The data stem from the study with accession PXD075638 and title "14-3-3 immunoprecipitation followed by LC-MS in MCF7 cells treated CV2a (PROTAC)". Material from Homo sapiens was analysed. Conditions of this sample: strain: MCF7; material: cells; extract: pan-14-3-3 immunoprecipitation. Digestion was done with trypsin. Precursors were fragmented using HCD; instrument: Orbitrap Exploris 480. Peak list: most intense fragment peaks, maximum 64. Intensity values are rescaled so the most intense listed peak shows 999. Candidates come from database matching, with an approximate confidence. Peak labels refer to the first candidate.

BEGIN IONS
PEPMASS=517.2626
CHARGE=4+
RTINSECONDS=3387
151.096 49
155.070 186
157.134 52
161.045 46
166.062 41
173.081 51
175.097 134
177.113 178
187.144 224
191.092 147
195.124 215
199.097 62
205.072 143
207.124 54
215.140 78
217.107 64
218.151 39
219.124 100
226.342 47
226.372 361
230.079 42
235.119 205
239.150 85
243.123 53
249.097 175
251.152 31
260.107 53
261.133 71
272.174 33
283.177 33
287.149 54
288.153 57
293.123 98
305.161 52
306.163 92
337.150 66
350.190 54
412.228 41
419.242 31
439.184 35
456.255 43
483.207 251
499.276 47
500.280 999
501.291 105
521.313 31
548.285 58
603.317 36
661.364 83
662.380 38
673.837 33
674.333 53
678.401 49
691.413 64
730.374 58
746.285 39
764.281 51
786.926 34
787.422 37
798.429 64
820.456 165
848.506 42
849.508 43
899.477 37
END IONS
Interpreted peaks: 272.174 = y2; 419.242 = y3; 548.285 = y4; 661.364 = y5; 798.429 = y6; 899.477 = y7; 673.837 = y11^2; 730.374 = y12^2; 786.926 = y13^2; 260.107 = b2; 674.333 = y11^2 iso1; 787.422 = y13^2 iso1
Hits:
* MQPHLLGNEFTHLEFPR [high, 90%]
Mods: none
Calculated monoisotopic mass: 2065.0204 Da
Error: +0.4 ppm
Bonds covered: 10 of 16
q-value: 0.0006
Neutral mass: 2065.021 Da
Residues whose order the peaks leave open: M1-Q2, P3-H4, G7-F10, P16-R17